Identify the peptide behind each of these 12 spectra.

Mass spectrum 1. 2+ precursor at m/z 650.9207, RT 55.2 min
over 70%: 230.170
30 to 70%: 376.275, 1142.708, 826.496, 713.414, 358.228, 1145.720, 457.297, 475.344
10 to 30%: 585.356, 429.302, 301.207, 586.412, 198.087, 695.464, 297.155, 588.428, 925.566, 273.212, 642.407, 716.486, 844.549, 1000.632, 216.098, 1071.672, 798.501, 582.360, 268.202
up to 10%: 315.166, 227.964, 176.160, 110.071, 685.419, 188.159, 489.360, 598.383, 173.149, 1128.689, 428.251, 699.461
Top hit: [TMT6plex]-AGVQQLVK[TMT6plex] [high]
Ions assigned: 230.170 cleaved tag | 376.275 y1 | 826.496 b6 | 713.414 b5 | 358.228 b2 | 457.297 b3 | 475.344 y2 | 585.356 b4 | 429.302 a3 | 301.207 b1 | 588.428 y3 | 925.566 b7 | 273.212 a1 | 642.407 prec-NH3 2+ | 716.486 y4 | 844.549 y5 | 1000.632 y7 | 798.501 a6 | 685.419 a5 | 699.461 y4-NH3

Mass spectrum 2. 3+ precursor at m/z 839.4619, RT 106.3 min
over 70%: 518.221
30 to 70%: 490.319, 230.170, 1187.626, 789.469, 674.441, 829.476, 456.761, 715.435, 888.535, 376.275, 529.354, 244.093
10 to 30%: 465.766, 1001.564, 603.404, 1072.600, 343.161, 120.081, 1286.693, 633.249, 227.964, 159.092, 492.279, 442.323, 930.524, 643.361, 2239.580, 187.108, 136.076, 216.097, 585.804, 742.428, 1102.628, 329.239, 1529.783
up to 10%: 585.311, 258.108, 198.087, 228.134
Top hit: [TMT6plex]-VLSWNTAADVQDVVDALNK[TMT6plex] [high]
Ions assigned: 490.319 y2 | 230.170 cleaved tag | 1187.626 b9 | 789.469 y5 | 674.441 y4 | 829.476 b5 | 715.435 b4 | 888.535 y6 | 376.275 y1 | 529.354 b3 | 244.093 int. QD | 1001.564 b7 | 603.404 y3 | 1072.600 b8 | 343.161 int. DVQ | 1286.693 b10 | 159.092 Imm-W | 442.323 b2 | 930.524 b6 | 216.097 int. NT | 1102.628 y8 | 329.239 b1 | 1529.783 b12 | 258.108 int. AAD | 198.087 int. NT-H2O | 228.134 int. VQ

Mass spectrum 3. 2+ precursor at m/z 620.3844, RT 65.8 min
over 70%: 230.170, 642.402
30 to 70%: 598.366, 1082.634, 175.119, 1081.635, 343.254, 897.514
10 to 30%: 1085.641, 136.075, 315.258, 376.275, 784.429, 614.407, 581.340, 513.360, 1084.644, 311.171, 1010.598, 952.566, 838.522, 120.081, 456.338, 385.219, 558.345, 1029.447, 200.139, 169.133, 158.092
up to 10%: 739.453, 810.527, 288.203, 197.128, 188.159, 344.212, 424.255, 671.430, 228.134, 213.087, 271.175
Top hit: [TMT6plex]-LLGEPVNLR [high]
Ions assigned: 230.170 cleaved tag | 642.402 b4 | 598.366 y5 | 175.119 y1 | 343.254 b1 | 897.514 y8 | 315.258 a1 | 784.429 y7 | 614.407 a4 | 581.340 y5-NH3 | 513.360 b3 | 311.171 int. PVN | 952.566 b7 | 838.522 b6 | 456.338 b2 | 385.219 y3-NH3 | 200.139 int. NL-CO | 169.133 int. PV-CO | 158.092 y1-NH3 | 739.453 b5 | 810.527 a6 | 288.203 y2 | 197.128 int. PV | 424.255 int. PVNL | 228.134 int. NL | 271.175 y2-NH3

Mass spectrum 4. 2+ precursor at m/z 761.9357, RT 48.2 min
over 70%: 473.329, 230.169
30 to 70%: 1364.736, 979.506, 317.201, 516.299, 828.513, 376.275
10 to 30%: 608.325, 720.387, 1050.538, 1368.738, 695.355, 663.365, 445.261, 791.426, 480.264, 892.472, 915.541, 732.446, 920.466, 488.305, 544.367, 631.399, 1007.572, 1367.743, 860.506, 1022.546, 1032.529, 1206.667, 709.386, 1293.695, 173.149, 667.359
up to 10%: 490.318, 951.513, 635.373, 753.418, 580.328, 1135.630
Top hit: [TMT6plex]-SAGAFGATSAPK[TMT6plex] [high]
Ions assigned: 473.329 y2 | 230.169 cleaved tag | 979.506 b9 | 317.201 b1 | 516.299 b4 | 376.275 y1 | 720.387 b6 | 1050.538 b10 | 663.365 b5 | 445.261 b3 | 791.426 b7 | 892.472 b8 | 732.446 y5 | 488.305 a4 | 544.367 y3 | 631.399 y4 | 1007.572 y8 | 860.506 y7 | 1022.546 a10 | 1032.529 b10-H2O | 1206.667 y11 | 951.513 a9 | 635.373 a5 | 753.418 prec-NH3 2+ | 1135.630 y10

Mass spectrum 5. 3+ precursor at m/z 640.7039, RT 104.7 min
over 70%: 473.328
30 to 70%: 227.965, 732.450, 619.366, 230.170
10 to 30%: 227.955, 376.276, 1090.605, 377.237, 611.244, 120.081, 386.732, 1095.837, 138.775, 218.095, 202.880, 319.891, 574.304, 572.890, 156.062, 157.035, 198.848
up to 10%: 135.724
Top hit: [TMT6plex]-FLEIIEDMNIPK[TMT6plex] [fairly high]
Ions assigned: 473.328 y2 | 732.450 b4 | 619.366 b3 | 230.170 cleaved tag | 376.276 y1 | 377.237 b1 | 120.081 Imm-F

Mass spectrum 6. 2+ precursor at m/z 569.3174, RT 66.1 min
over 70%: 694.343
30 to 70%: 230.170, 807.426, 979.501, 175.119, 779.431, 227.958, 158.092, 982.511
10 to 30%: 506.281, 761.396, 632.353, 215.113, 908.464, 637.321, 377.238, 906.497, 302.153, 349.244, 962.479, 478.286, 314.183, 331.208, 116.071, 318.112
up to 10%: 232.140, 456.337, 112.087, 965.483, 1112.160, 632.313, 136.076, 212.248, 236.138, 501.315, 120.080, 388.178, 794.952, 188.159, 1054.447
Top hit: [TMT6plex]-FEMGLVGR [high]
Ions assigned: 694.343 b4 | 230.170 cleaved tag | 807.426 b5 | 175.119 y1 | 779.431 a5 | 158.092 y1-NH3 | 506.281 b2 | 761.396 y7 | 632.353 y6 | 215.113 y2-NH3 | 637.321 b3 | 377.238 b1 | 906.497 b6 | 302.153 int. MGL | 349.244 a1 | 478.286 a2 | 314.183 y3-NH3 | 331.208 y3 | 318.112 int. EMG | 232.140 y2 | 112.087 Imm-R-NH3 | 501.315 y5 | 120.080 Imm-F

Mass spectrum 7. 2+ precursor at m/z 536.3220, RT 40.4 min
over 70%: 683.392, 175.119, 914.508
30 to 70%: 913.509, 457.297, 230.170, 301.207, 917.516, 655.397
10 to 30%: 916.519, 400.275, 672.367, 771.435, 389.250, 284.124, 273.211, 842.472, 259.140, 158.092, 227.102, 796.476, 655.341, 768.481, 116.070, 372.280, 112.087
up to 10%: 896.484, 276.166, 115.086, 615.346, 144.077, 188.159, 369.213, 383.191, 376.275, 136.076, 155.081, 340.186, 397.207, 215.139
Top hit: [TMT6plex]-AVGPEITR [high]
Ions assigned: 683.392 b5 | 175.119 y1 | 457.297 b3 | 230.170 cleaved tag | 301.207 b1 | 655.397 a5 | 400.275 b2 | 672.367 y6 | 771.435 y7 | 389.250 y3 | 284.124 int. GPE | 273.211 a1 | 259.140 y2-NH3 | 158.092 y1-NH3 | 227.102 int. PE | 796.476 b6 | 655.341 y6-NH3 | 768.481 a6 | 372.280 a2 | 112.087 Imm-R-NH3 | 276.166 y2 | 615.346 y5 | 383.191 int. VGPE | 155.081 int. GP | 340.186 int. PEI | 397.207 int. GPEI | 215.139 int. IT

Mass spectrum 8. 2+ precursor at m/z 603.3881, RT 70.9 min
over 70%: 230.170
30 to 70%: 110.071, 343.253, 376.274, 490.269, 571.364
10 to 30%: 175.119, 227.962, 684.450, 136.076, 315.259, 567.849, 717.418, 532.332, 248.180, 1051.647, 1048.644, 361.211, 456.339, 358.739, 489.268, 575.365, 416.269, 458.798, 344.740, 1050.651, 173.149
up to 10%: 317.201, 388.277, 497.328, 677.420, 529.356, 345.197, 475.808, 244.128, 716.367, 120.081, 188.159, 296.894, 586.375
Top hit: [TMT6plex]-SVIGMLK[TMT6plex] [fairly high]
Ions assigned: 230.170 cleaved tag | 376.274 y1 | 717.418 b5 | 416.269 b2 | 317.201 b1 | 388.277 a2 | 677.420 y4 | 529.356 b3 | 586.375 b4

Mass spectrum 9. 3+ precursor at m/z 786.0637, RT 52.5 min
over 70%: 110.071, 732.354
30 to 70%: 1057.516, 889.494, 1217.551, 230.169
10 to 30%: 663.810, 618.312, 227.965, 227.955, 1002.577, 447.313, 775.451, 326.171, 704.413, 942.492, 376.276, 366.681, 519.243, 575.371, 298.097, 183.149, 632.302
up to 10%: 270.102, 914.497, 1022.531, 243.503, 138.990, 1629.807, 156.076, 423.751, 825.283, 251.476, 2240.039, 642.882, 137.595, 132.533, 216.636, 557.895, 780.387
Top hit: [TMT6plex]-EC[Carbamidomethyl]VNPIDC[Carbamidomethyl]HINAEQAK[TMT6plex] [high]
Ions assigned: 110.071 Imm-H | 732.354 b4 | 1057.516 b7 | 889.494 y6 | 1217.551 b8 | 230.169 cleaved tag | 618.312 b3 | 1002.577 y7 | 447.313 y2 | 775.451 y5 | 326.171 int. PID | 704.413 y4 | 942.492 b6 | 376.276 y1 | 519.243 b2 | 575.371 y3 | 298.097 int. C[Carbamidomethyl]H | 270.102 int. C[Carbamidomethyl]H-CO | 914.497 a6 | 780.387 prec-NH3 3+

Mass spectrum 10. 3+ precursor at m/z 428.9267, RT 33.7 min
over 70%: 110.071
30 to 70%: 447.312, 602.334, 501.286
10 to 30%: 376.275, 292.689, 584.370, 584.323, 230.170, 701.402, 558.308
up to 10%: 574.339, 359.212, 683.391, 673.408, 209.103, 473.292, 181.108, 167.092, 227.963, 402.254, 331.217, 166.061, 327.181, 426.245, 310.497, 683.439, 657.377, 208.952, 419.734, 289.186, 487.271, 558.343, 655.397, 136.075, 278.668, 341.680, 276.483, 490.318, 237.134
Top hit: [TMT6plex]-EAATVHAK[TMT6plex] [high]
Ions assigned: 110.071 Imm-H | 447.312 y2 | 602.334 b4 | 501.286 b3 | 376.275 y1 | 292.689 y3 2+ | 584.370 y3 | 584.323 b4-H2O | 230.170 cleaved tag | 701.402 b5 | 574.339 a4 | 359.212 b1 | 683.391 b5-H2O | 673.408 a5 | 209.103 int. HA | 473.292 a3 | 181.108 int. HA-CO | 402.254 a2 | 331.217 a1 | 683.439 y4 | 419.734 b6 2+ | 237.134 int. VH

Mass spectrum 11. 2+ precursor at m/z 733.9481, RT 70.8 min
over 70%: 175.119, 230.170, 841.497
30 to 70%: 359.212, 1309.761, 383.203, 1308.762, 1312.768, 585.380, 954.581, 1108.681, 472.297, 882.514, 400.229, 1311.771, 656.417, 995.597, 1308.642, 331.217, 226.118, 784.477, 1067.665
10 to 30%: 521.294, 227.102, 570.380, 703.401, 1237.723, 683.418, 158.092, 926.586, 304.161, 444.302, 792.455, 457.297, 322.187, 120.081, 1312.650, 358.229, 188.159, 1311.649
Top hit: [TMT6plex]-ELLAQGLLPQR [high]
Ions assigned: 175.119 y1 | 230.170 cleaved tag | 841.497 b6 | 359.212 b1 | 383.203 y3-NH3 | 585.380 b3 | 954.581 b7 | 1108.681 y10 | 472.297 b2 | 882.514 y8 | 400.229 y3 | 656.417 b4 | 995.597 y9 | 331.217 a1 | 226.118 int. PQ | 784.477 b5 | 1067.665 b8 | 683.418 y6 | 158.092 y1-NH3 | 926.586 a7 | 444.302 a2

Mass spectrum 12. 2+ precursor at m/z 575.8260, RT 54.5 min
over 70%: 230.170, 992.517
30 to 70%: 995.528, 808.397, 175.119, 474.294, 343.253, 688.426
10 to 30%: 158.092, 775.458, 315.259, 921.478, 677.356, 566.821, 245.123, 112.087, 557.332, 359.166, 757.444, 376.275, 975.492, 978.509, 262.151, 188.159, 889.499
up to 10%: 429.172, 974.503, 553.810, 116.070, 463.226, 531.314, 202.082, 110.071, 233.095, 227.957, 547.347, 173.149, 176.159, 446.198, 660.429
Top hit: [TMT6plex]-LMTLSNSR [high]
Ions assigned: 230.170 cleaved tag | 808.397 y7 | 175.119 y1 | 474.294 b2 | 343.253 b1 | 688.426 b4 | 158.092 y1-NH3 | 775.458 b5 | 315.259 a1 | 677.356 y6 | 566.821 prec-H2O 2+ | 245.123 y2-NH3 | 112.087 Imm-R-NH3 | 557.332 b3-H2O | 359.166 y3-NH3 | 757.444 b5-H2O | 262.151 y2 | 889.499 b6 | 463.226 y4 | 202.082 int. SN | 233.095 int. MT | 547.347 a3 | 446.198 y4-NH3 | 660.429 a4

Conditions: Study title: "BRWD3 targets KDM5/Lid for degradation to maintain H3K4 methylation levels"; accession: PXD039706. Derived from Drosophila melanogaster. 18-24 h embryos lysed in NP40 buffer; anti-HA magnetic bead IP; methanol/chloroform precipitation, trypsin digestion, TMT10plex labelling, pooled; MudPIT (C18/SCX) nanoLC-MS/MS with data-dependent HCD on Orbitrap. Recorded for this sample: material: embryos; time: 18-24 h after egg laying; extract: anti-HA immunoprecipitation; mixed conditions: BRWD3-HA IP and Oregon-R control IP, 3 replicates each. For digestion, trypsin was used. Instrument used: Orbitrap Fusion. Fragmentation used: HCD.